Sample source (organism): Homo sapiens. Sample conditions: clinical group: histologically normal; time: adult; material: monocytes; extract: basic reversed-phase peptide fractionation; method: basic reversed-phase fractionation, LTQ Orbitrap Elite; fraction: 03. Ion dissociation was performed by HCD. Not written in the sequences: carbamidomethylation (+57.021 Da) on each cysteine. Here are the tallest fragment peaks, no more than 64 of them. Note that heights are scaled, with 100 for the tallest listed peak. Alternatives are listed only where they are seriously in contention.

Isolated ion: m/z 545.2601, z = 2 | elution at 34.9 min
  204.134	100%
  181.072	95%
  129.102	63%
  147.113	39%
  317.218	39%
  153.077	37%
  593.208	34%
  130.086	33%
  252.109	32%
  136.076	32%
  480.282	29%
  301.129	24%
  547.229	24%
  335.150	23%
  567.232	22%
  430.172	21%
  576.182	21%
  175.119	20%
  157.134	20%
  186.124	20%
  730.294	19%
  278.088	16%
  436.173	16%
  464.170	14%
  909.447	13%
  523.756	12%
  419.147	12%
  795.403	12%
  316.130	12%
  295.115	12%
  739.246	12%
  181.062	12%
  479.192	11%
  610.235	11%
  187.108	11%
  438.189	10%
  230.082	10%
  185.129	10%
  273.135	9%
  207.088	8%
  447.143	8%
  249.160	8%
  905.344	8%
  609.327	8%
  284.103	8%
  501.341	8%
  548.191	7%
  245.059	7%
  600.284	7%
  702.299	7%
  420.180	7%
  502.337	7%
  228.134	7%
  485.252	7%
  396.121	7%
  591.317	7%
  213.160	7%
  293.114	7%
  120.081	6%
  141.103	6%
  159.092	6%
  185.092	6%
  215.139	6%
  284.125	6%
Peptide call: [+43.0058]-HNWEYLGK
Reliability: 0.99
Other candidates: none found
Chemical formula: C50H68N14O14; Bonds covered: 7 of 7; Protein match: V-type proton ATPase subunit H (ATP6V1H, Q9UI12); Species: Homo sapiens; Neutral mass: 1088.506 Da; Stretches of unproven order: none
Matched peaks: 129.102 y1-H2O, 130.086 y1-NH3, 136.076 Imm-Y, 147.113 y1, 153.077 a1, 159.092 Imm-W, 181.072 b1, 186.124 y2-H2O, 187.108 y2-NH3, 204.134 y2, 273.135 internal NW-CO, 278.088 b2-NH3, 293.114 internal EY, 295.115 b2, 301.129 internal NW, 316.130 internal WE, 317.218 y3, 430.172 internal NWE, 464.170 b3-NH3, 479.192 internal WEY, 480.282 y4, 591.317 y5-H2O, 593.208 b4-NH3, 609.327 y5, 610.235 b4, 795.403 y6, 909.447 y7